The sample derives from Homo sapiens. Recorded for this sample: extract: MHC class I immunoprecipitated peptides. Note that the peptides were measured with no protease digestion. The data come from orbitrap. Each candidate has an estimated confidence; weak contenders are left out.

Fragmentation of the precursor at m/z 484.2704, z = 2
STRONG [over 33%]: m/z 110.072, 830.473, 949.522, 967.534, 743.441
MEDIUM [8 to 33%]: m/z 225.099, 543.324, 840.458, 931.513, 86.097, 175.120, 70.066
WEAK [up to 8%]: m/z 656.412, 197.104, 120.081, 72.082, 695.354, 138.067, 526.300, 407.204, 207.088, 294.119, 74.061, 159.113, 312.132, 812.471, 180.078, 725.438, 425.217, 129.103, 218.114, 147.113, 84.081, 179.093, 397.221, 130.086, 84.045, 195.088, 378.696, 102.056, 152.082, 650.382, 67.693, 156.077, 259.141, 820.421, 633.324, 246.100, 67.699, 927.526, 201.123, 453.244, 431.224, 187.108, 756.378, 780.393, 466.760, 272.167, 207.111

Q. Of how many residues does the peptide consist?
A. The peptide is 9 residues long.

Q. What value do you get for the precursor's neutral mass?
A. Neutral mass = 2 × (m/z − 1.00728) = 966.526 Da.

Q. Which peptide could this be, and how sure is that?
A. HSSLPGLTR 99%

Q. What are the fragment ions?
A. immonium P = 70.066, immonium T = 74.061, immonium L/I = 86.097, immonium H = 110.072, y1 = 175.120, a2 = 197.104, internal SL = 201.123, b2-H2O = 207.088, b2 = 225.099, y2-NH3 = 259.141, y5^2 = 272.167, b3-H2O = 294.119, b3 = 312.132, b8^2 = 397.221, b4-H2O = 407.204, b4 = 425.217, y5-NH3 = 526.300, y5 = 543.324, y6 = 656.412, y7-H2O = 725.438, y7 = 743.441, y8-H2O = 812.471, y8 = 830.473, precursor = 967.534

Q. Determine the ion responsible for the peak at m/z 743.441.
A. m/z: 743.441 | Ion: y7 | Description: the last 7 residues (SLPGLTR), charge 1+

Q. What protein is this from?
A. DmX-like protein 2 (DMXL2, Q8TDJ6), residues 1520 to 1528.

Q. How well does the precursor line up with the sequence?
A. Since the calculated m/z is 484.2696, the error works out to +1.6 ppm.